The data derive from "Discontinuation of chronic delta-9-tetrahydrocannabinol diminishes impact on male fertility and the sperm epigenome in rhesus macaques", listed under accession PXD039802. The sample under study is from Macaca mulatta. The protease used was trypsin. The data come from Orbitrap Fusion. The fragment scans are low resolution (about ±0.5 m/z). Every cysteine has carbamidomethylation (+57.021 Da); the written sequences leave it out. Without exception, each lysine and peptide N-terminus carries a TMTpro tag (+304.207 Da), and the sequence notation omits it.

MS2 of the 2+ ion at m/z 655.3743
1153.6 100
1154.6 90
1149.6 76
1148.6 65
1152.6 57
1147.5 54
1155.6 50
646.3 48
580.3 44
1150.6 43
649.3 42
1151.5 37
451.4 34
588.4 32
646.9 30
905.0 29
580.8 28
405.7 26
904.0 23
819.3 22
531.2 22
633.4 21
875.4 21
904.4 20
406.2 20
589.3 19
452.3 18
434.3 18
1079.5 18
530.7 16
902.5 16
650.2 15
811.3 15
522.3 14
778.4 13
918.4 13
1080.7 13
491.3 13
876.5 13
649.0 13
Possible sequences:
- SVGLGTASTGR (high)
Monoisotopic mass: 1308.7322 Da | Mass error: +1.4 ppm | Cleavages seen: 2 of 10 | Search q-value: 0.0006 | Observed mass: 1308.734 Da | Order not fixed by the main ion series: V2-L4, G5-R11
Annotated peaks:
- b2 or y5, 491.3
- a4, 633.4
- parent-H2O 2+, 646.3
- y7, 649.3
- y7 iso1, 650.2
- y9 or b6, 819.3
- y10, 918.4